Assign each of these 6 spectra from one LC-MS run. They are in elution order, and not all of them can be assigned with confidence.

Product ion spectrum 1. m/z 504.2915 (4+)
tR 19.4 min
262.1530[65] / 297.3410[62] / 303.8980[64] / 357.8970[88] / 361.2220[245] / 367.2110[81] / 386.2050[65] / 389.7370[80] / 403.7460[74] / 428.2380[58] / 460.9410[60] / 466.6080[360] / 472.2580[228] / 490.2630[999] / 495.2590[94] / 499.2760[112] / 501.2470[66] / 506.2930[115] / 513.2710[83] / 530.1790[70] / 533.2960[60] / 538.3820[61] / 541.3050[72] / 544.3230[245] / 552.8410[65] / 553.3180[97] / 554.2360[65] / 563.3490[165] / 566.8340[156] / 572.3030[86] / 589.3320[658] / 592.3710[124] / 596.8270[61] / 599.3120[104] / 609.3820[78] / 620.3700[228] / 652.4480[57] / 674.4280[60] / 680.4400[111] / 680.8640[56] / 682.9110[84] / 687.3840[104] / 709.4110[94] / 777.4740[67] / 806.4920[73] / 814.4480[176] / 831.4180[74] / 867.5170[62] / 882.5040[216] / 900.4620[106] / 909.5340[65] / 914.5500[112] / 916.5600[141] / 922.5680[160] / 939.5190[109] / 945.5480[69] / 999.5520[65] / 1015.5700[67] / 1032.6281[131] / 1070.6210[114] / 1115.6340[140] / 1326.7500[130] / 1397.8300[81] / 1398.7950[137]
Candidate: YTKKVPQVSTPT(-h2o)LVEVSR
Probability correct: 0.30
Competing matches: YTKKVPQVST(-h2o)PTLVEVSR 0.05; none of these 0.65
Ions assigned under the best match:
262.1530[65] y2 / 297.3410[62] ? / 303.8980[64] ? / 357.8970[88] ? / 361.2220[245] y3 / 367.2110[81] ? / 386.2050[65] ? / 389.7370[80] ? / 403.7460[74] ? / 428.2380[58] ? / 460.9410[60] ? / 466.6080[360] ? / 472.2580[228] y4-H2O / 490.2630[999] y4 / 495.2590[94] ? / 499.2760[112] ? / 501.2470[66] ? / 506.2930[115] ? / 513.2710[83] int. PQVST / 530.1790[70] ? / 533.2960[60] ? / 538.3820[61] ? / 541.3050[72] y15+++ / 544.3230[245] ? / 552.8410[65] ? / 553.3180[97] ? / 554.2360[65] ? / 563.3490[165] ? / 566.8340[156] ? / 572.3030[86] y5-NH3 / 589.3320[658] y5 / 592.3710[124] ? / 596.8270[61] ? / 599.3120[104] ? / 609.3820[78] ? / 620.3700[228] b5 / 652.4480[57] ? / 674.4280[60] ? / 680.4400[111] ? / 680.8640[56] ? / 682.9110[84] ? / 687.3840[104] ? / 709.4110[94] ? / 777.4740[67] ? / 806.4920[73] ? / 814.4480[176] ? / 831.4180[74] ? / 867.5170[62] ? / 882.5040[216] y8 / 900.4620[106] ? / 909.5340[65] ? / 914.5500[112] ? / 916.5600[141] ? / 922.5680[160] ? / 939.5190[109] ? / 945.5480[69] ? / 999.5520[65] ? / 1015.5700[67] ? / 1032.6281[131] ? / 1070.6210[114] ? / 1115.6340[140] ? / 1326.7500[130] ? / 1397.8300[81] ? / 1398.7950[137] ?

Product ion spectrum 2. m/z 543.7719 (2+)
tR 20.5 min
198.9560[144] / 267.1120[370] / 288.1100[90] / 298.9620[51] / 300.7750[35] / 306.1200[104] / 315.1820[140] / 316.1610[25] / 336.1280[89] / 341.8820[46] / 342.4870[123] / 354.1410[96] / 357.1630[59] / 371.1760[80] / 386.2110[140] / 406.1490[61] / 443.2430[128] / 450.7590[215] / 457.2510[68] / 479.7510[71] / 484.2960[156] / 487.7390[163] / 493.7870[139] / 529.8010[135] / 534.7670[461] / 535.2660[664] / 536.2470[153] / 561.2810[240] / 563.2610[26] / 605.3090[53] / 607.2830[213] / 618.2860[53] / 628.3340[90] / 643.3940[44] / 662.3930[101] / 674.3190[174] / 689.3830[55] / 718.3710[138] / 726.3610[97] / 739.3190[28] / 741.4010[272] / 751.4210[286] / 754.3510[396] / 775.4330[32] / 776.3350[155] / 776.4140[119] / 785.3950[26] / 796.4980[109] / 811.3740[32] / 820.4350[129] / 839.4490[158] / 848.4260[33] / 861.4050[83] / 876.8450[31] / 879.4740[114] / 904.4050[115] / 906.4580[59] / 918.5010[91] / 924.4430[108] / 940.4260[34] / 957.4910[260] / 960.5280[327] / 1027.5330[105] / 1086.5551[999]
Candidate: EHS(-h2o)SLAFWK
Probability correct: 0.35
Competing matches: EHSS(-h2o)LAFWK 0.30; none of these 0.35
Ions assigned under the best match:
198.9560[144] ? / 267.1120[370] b2 / 288.1100[90] ? / 298.9620[51] ? / 300.7750[35] ? / 306.1200[104] ? / 315.1820[140] y2-H2O / 316.1610[25] y2-NH3 / 336.1280[89] b3 / 341.8820[46] ? / 342.4870[123] ? / 354.1410[96] ? / 357.1630[59] ? / 371.1760[80] ? / 386.2110[140] ? / 406.1490[61] ? / 443.2430[128] ? / 450.7590[215] ? / 457.2510[68] ? / 479.7510[71] ? / 484.2960[156] ? / 487.7390[163] ? / 493.7870[139] ? / 529.8010[135] ? / 534.7670[461] prec-H2O++ / 535.2660[664] prec-NH3++ / 536.2470[153] b5 / 561.2810[240] ? / 563.2610[26] ? / 605.3090[53] ? / 607.2830[213] b6 / 618.2860[53] ? / 628.3340[90] ? / 643.3940[44] ? / 662.3930[101] ? / 674.3190[174] ? / 689.3830[55] ? / 718.3710[138] ? / 726.3610[97] a7 / 739.3190[28] ? / 741.4010[272] ? / 751.4210[286] y6 / 754.3510[396] b7 / 775.4330[32] ? / 776.3350[155] ? / 776.4140[119] ? / 785.3950[26] ? / 796.4980[109] ? / 811.3740[32] ? / 820.4350[129] y7 / 839.4490[158] ? / 848.4260[33] ? / 861.4050[83] ? / 876.8450[31] ? / 879.4740[114] ? / 904.4050[115] ? / 906.4580[59] ? / 918.5010[91] ? / 924.4430[108] ? / 940.4260[34] b8 / 957.4910[260] y8 / 960.5280[327] ? / 1027.5330[105] ? / 1086.5551[999] ?

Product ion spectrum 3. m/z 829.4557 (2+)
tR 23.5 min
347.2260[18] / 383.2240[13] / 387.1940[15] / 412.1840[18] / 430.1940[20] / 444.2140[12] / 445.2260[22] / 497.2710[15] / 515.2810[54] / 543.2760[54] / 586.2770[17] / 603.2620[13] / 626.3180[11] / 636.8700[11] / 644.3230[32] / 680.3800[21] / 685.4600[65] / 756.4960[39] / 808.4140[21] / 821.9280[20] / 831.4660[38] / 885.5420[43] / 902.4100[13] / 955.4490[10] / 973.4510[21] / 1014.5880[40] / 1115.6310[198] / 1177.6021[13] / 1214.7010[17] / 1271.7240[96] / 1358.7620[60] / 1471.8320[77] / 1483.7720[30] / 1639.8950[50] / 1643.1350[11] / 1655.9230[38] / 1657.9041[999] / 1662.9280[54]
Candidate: ADLSGVTEEAPLKLSK
Probability correct: 0.99
Ions assigned:
347.2260[18] y3 / 383.2240[13] ? / 387.1940[15] b4 / 412.1840[18] ? / 430.1940[20] ? / 444.2140[12] b5 / 445.2260[22] ? / 497.2710[15] ? / 515.2810[54] a6 / 543.2760[54] b6 / 586.2770[17] ? / 603.2620[13] ? / 626.3180[11] b7-H2O / 636.8700[11] ? / 644.3230[32] b7 / 680.3800[21] ? / 685.4600[65] y6 / 756.4960[39] y7 / 808.4140[21] ? / 821.9280[20] ? / 831.4660[38] ? / 885.5420[43] y8 / 902.4100[13] b9 / 955.4490[10] b10-H2O / 973.4510[21] b10 / 1014.5880[40] y9 / 1115.6310[198] y10 / 1177.6021[13] ? / 1214.7010[17] y11 / 1271.7240[96] y12 / 1358.7620[60] y13 / 1471.8320[77] y14 / 1483.7720[30] ? / 1639.8950[50] ? / 1643.1350[11] ? / 1655.9230[38] ? / 1657.9041[999] prec / 1662.9280[54] ?

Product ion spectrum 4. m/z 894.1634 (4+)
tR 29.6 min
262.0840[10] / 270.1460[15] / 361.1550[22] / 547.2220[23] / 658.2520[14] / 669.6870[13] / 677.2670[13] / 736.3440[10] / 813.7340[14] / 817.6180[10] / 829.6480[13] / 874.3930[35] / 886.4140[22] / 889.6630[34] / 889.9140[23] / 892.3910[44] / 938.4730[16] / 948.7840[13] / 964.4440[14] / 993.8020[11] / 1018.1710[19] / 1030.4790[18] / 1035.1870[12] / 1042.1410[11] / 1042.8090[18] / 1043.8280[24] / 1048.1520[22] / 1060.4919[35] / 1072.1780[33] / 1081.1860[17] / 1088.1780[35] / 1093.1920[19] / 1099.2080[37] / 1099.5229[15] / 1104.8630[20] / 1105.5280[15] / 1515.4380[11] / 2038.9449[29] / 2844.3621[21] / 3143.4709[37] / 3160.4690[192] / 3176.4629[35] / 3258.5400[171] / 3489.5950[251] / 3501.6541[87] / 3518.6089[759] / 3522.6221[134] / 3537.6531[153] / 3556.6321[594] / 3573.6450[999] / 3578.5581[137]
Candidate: no reliable match

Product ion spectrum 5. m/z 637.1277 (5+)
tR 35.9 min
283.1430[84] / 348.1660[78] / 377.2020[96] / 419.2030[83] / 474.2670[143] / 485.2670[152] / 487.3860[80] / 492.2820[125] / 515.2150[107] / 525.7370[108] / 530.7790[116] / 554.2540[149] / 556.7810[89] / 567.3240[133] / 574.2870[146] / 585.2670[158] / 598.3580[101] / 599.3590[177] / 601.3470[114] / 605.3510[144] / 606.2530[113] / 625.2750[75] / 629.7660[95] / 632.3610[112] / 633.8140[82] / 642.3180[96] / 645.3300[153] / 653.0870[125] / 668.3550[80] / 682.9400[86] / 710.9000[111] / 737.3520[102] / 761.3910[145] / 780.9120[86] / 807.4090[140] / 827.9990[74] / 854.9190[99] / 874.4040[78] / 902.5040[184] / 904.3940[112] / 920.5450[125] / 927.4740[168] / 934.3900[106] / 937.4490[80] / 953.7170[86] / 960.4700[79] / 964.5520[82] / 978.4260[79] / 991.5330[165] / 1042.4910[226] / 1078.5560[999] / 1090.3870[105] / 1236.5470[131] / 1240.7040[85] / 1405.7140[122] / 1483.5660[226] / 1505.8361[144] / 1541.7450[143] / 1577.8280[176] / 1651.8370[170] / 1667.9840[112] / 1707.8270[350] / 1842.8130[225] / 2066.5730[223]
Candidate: KVADALTNAVAH(cam)VDDMPNALSALSDLHAHK
Probability correct: 0.15
Competing matches: KVADALTNAVAHVDDM(cam)PNALSALSDLHAHK 0.10; KVADALTNAVAHVD(cam)DMPNALSALSDLHAHK 0.05; KVADALTNAVAHVDD(cam)MPNALSALSDLHAHK 0.05; none of these 0.65
Ions assigned under the best match:
283.1430[84] ? / 348.1660[78] ? / 377.2020[96] ? / 419.2030[83] ? / 474.2670[143] ? / 485.2670[152] b5 / 487.3860[80] ? / 492.2820[125] b10++ / 515.2150[107] ? / 525.7370[108] ? / 530.7790[116] y10-H2O++ / 554.2540[149] ? / 556.7810[89] ? / 567.3240[133] ? / 574.2870[146] ? / 585.2670[158] ? / 598.3580[101] b6 / 599.3590[177] ? / 601.3470[114] ? / 605.3510[144] y5 / 606.2530[113] ? / 625.2750[75] ? / 629.7660[95] ? / 632.3610[112] ? / 633.8140[82] ? / 642.3180[96] ? / 645.3300[153] y18+++ / 653.0870[125] ? / 668.3550[80] ? / 682.9400[86] ? / 710.9000[111] ? / 737.3520[102] ? / 761.3910[145] ? / 780.9120[86] ? / 807.4090[140] y7 / 827.9990[74] ? / 854.9190[99] b16++ / 874.4040[78] ? / 902.5040[184] ? / 904.3940[112] ? / 920.5450[125] ? / 927.4740[168] ? / 934.3900[106] ? / 937.4490[80] ? / 953.7170[86] ? / 960.4700[79] b18++ / 964.5520[82] ? / 978.4260[79] ? / 991.5330[165] y9 / 1042.4910[226] ? / 1078.5560[999] y10 / 1090.3870[105] ? / 1236.5470[131] ? / 1240.7040[85] ? / 1405.7140[122] b27-NH3++ / 1483.5660[226] ? / 1505.8361[144] ? / 1541.7450[143] ? / 1577.8280[176] ? / 1651.8370[170] ? / 1667.9840[112] ? / 1707.8270[350] ? / 1842.8130[225] ? / 2066.5730[223] ?

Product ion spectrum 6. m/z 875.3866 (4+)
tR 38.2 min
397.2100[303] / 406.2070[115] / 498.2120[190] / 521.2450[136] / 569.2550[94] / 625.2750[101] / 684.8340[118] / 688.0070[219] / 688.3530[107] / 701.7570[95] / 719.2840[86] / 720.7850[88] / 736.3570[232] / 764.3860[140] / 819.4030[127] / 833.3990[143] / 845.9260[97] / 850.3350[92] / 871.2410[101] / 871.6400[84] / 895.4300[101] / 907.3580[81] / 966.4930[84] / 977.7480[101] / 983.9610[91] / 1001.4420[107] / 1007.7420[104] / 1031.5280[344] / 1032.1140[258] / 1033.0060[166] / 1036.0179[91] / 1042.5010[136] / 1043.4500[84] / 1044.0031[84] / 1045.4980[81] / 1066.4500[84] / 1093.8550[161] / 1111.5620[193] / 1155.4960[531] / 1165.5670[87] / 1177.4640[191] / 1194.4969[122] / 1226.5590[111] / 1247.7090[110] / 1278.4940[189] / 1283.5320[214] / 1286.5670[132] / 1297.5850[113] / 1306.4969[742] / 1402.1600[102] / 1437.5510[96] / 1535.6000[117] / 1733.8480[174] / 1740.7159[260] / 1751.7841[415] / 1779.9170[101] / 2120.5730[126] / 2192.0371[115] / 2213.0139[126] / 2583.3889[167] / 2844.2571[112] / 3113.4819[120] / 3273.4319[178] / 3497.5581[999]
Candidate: SHC(cam)IAEVENDEMPADLPSLAADFVESKDVC(cam)K plus a sodium ion in place of a proton (+21.982 Da), site not determined
Probability correct: 0.40
Competing matches: none of these 0.60
Ions assigned:
397.2100[303] int. PADL / 406.2070[115] y3 / 498.2120[190] b4 / 521.2450[136] y4 / 569.2550[94] b5 / 625.2750[101] ? / 684.8340[118] y12++ / 688.0070[219] y19+++ / 688.3530[107] ? / 701.7570[95] ? / 719.2840[86] b12++ / 720.7850[88] ? / 736.3570[232] y6 / 764.3860[140] ? / 819.4030[127] ? / 833.3990[143] y15++ / 845.9260[97] ? / 850.3350[92] ? / 871.2410[101] ? / 871.6400[84] ? / 895.4300[101] ? / 907.3580[81] ? / 966.4930[84] ? / 977.7480[101] ? / 983.9610[91] ? / 1001.4420[107] ? / 1007.7420[104] ? / 1031.5280[344] y19++ / 1032.1140[258] ? / 1033.0060[166] ? / 1036.0179[91] ? / 1042.5010[136] ? / 1043.4500[84] ? / 1044.0031[84] ? / 1045.4980[81] ? / 1066.4500[84] ? / 1093.8550[161] ? / 1111.5620[193] y9 / 1155.4960[531] b10 / 1165.5670[87] ? / 1177.4640[191] ? / 1194.4969[122] b22++ / 1226.5590[111] y10 / 1247.7090[110] ? / 1278.4940[189] a11 / 1283.5320[214] ? / 1286.5670[132] ? / 1297.5850[113] y11 / 1306.4969[742] b11 / 1402.1600[102] ? / 1437.5510[96] b12 / 1535.6000[117] ? / 1733.8480[174] ? / 1740.7159[260] ? / 1751.7841[415] ? / 1779.9170[101] ? / 2120.5730[126] ? / 2192.0371[115] ? / 2213.0139[126] ? / 2583.3889[167] ? / 2844.2571[112] ? / 3113.4819[120] ? / 3273.4319[178] ? / 3497.5581[999] ?

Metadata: Taxon: Homo sapiens. enzyme=trypsin. The instrument was maXis.